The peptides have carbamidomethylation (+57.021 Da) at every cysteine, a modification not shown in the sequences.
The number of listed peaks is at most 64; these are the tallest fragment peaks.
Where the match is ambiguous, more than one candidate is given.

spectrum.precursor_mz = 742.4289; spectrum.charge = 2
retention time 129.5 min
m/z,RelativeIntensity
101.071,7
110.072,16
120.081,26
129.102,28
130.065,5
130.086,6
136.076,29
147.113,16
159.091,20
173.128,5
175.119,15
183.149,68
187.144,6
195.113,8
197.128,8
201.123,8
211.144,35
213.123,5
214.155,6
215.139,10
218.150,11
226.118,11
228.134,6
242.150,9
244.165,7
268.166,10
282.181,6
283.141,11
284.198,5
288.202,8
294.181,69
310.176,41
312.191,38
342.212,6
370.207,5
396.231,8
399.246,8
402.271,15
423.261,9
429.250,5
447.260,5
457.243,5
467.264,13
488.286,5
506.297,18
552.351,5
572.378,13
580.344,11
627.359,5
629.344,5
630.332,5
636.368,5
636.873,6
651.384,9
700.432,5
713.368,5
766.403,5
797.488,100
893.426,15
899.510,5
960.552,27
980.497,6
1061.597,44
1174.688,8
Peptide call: [Formyl]-LAPITYPQGLALAK
Posterior probability: 0.85
Elemental formula: C70H114N16O19 | Precursor error: -0.9 ppm | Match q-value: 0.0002 | Species: Mus musculus | Neutral mass: 1482.843 Da
Assigned peaks:
101.071 immonium Q
129.102 y1-H2O
130.086 y1-NH3
136.076 immonium Y
147.113 y1
183.149 PI-CO internal
187.144 IT-CO internal
195.113 b2-H2O
197.128 IT-H2O internal
201.123 y2-NH3
211.144 PI internal
213.123 b2
215.139 IT internal
218.150 y2
226.118 PQ internal
242.150 GLA internal
282.181 a3
283.141 PQG internal
294.181 PIT-H2O internal
310.176 b3
312.191 PIT internal
342.212 y7-NH3(2+)
370.207 QGLA internal
399.246 y8(2+)
402.271 y4
423.261 b4
467.264 PQGLA internal
506.297 b5-H2O
572.378 y6
580.344 PQGLAL internal
627.359 y12-H2O(2+)
636.368 y12(2+)
636.873 y12(2+)+i
700.432 y7
797.488 y8
960.552 y9
1061.597 y10
1174.688 y11

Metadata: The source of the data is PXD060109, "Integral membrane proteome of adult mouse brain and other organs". Sample origin: Mus musculus. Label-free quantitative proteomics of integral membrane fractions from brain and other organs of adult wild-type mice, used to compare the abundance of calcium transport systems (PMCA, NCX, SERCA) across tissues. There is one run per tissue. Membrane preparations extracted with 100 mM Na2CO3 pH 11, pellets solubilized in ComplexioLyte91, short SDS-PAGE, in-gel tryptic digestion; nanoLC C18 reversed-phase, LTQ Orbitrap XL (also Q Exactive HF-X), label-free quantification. Conditions of this sample: genotype: wild type; material: spleen; extract: integral membrane fraction (carbonate-extracted); time: adult. The peptides result from digestion with trypsin.